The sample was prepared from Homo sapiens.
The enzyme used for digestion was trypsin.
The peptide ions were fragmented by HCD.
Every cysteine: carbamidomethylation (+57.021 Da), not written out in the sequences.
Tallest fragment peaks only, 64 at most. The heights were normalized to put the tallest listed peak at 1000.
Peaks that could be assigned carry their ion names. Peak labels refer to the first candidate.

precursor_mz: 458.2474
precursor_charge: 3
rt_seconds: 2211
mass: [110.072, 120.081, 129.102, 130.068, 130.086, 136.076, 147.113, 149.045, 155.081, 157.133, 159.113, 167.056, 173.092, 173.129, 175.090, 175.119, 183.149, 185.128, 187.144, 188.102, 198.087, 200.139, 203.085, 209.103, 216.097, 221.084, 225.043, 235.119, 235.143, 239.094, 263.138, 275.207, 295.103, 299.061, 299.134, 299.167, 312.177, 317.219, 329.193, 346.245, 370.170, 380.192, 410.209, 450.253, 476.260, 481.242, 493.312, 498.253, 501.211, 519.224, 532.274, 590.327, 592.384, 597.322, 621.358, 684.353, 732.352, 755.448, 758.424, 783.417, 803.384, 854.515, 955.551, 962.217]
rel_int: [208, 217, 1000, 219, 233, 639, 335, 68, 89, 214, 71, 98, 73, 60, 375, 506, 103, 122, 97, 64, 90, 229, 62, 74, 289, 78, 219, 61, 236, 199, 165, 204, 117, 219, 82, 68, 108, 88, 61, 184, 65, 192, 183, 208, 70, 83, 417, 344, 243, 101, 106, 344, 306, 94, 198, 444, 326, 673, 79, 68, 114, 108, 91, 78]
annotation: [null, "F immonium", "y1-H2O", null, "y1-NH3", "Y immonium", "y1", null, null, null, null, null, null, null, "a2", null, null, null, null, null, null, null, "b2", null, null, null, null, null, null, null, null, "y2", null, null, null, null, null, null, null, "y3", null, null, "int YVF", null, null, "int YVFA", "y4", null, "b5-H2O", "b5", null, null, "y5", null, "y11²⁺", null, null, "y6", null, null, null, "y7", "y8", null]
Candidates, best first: {"MATNTVYVFAKK": 0.99}
Theoretical neutral mass: 1371.7221 Da
Cleavages seen: 10 of 11
Organism: Homo sapiens
Precursor neutral mass: 1371.720 Da
Stretches of unproven order: T3-N4